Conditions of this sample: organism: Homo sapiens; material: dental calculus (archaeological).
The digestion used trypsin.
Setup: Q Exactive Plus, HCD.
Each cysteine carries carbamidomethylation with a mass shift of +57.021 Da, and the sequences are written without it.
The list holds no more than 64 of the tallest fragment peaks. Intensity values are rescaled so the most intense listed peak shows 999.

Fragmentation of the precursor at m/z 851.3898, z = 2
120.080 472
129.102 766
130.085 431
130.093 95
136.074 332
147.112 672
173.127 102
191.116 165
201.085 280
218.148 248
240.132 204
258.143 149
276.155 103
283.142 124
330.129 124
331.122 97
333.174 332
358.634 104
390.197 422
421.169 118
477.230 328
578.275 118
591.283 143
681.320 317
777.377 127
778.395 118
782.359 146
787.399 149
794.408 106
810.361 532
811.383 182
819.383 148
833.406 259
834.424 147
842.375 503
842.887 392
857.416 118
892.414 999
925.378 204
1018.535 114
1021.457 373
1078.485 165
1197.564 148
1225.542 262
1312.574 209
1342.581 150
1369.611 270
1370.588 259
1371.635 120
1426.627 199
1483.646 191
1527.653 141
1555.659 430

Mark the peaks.
892.414 -> b8 | 129.102 -> y1-H2O | 147.112 -> y1 | 810.361 -> y8 | 842.375 -> parent-H2O(2+) | 120.080 -> imm F | 130.085 -> y1-NH3 | 1555.659 -> b15 | 390.197 -> y4 | 842.887 -> parent-NH3(2+) | 1021.457 -> b9 | 333.174 -> y3 | 477.230 -> y5 | 681.320 -> y7 | 1369.611 -> b13 | 1225.542 -> b11 | 1312.574 -> b12 | 925.378 -> y9 | 1426.627 -> b14 | 1483.646 -> y14 | 191.116 -> a2 | 1078.485 -> b10 | 258.143 -> y2-H2O | 591.283 -> b5 | 777.377 -> b7 | 421.169 -> internal EGFS | 276.155 -> y2 | 331.122 -> internal SGGE

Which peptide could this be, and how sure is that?
AFSERSVN[Deamidated]EGFSGGEK - 99%

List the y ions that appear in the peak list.
y1, y2, y3, y4, y5, y7, y8, y9 and y14.

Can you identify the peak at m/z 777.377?
Ion: b7. m/z: 777.377. Corresponds to the first 7 residues (AFSERSV), charge 1+.

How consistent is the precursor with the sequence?
Expected m/z 851.3894; deviation +0.5 ppm.

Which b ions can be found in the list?
b5, b7, b8, b9, b10, b11, b12, b13, b14 and b15.